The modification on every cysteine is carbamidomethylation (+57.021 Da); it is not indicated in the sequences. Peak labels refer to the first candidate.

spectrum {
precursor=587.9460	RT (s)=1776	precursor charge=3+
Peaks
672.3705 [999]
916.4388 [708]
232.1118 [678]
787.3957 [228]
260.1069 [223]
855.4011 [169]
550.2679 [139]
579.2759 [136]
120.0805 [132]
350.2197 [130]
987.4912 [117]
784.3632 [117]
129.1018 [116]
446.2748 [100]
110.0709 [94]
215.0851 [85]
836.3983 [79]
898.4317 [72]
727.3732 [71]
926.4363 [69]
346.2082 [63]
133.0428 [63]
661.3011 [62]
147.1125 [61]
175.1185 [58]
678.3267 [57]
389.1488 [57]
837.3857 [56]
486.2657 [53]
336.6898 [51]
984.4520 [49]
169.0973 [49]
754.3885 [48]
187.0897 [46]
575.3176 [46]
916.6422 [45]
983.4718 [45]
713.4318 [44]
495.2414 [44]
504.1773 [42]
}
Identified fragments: 855.4011 (b8) | 550.2679 (y5) | 120.0805 (imm(F)) | 350.2197 (b3) | 784.3632 (b7) | 129.1018 (y1-H2O) | 110.0709 (imm(H)) | 836.3983 (y8) | 926.4363 (b9) | 346.2082 (y3) | 661.3011 (y6-NH3) | 147.1125 (y1) | 678.3267 (y6) | 837.3857 (b8-H2O) | 486.2657 (y5-CH4SO) | 983.4718 (b10)
Sequence: VLHFGDDAAGTQGM(+15.99)AQK
How sure: 99%
Modifications: oxidation on M14; Elemental formula: C74H116N22O26S; Theoretical neutral mass: 1760.8152 Da; Intensity explained: 26%; Backbone bonds with an ion: 9 of 16; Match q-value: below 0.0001; Protein: Nop14-like family protein (TGME49_313130, A0A125YJC1); Location: 590-606; Species: Toxoplasma gondii; Neutral mass: 1760.816 Da; Stretches of unproven order: V1-H3, F4-D7, G13-M14, A15-Q16

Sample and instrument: The sample is from Toxoplasma gondii ME49. Experimental condition: strain: ME49; extract: in-gel tryptic digest. The enzyme used for digestion was trypsin. The spectra were recorded on Orbitrap Eclipse.